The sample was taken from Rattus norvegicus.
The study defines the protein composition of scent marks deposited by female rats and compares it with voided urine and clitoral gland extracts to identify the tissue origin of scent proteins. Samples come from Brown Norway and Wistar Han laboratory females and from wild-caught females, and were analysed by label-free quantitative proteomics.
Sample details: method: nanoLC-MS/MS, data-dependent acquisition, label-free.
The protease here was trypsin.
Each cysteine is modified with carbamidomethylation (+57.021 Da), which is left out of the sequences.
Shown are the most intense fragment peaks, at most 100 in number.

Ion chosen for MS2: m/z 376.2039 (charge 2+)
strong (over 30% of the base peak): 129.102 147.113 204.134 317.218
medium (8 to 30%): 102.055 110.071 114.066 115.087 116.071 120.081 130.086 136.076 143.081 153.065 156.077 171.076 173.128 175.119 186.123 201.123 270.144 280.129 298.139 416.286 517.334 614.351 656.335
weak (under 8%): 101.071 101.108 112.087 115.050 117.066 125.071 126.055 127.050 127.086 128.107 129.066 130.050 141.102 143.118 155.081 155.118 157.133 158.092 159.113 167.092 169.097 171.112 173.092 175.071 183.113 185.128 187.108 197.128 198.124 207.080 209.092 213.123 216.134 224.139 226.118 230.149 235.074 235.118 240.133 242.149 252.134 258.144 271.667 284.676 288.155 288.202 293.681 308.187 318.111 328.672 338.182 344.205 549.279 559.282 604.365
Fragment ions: {"y1 +K": 147.113, "y2 +G": 204.134, "y3 +L": 317.218, "y4 +V": 416.286, "y5 +T": 517.334, "y6 +S": 604.365, "b2 +M(ox)S": 235.074, "y1-18": 129.102, "y1-17": 130.086, "y2-18": 186.123, "y2-17": 187.108, "y6-18^2": 293.681, "b2-64": 171.076, "b3-18": 318.111, "a2": 207.080, "prec-64^2": 344.205, "internal-STV-18": 270.144, "internal-STV": 288.155, "K immonium": 101.108}
Candidates, best first: {"M(ox)STVLGK": "near certain, 99%"}
Modified residues: oxidation on M1
Molecular formula: C31H58N8O11S
Calculated mass: 750.3946 Da
Precursor mass error: -1.8 ppm
Share of listed intensity explained: 50%
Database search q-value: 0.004
Neutral mass: 750.393 Da
Residues the ladder does not order: none